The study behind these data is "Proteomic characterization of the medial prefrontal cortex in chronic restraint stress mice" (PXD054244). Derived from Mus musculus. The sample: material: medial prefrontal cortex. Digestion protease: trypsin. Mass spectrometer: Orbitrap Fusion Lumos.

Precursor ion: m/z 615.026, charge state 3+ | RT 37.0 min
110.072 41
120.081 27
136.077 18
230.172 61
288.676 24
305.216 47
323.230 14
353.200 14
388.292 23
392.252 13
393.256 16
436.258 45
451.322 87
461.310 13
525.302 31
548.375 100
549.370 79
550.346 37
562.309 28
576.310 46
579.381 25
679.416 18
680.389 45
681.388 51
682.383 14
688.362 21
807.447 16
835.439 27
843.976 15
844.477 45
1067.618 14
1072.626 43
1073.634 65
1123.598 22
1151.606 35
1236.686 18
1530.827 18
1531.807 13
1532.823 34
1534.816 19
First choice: (+304.21)-RGEFVEEIQK(+304.21) (confident)
Modified residues: a TMTpro tag on the N-terminus and a TMTpro tag on K10; Elemental formula: C70[13C]14H137N17[15N]4O24; Bonds covered: 5 of 9; Organism: Mus musculus; Order taken from the database: G2-F4, V5-E7
Interpreted peaks: 120.081 (imm. F); 305.216 (whole tag); 451.322 (y1+); 461.310 (b1+); 525.302 (y6++); 576.310 (b7++); 579.381 (y2+); 688.362 (b9-NH3++); 1151.606 (b7+)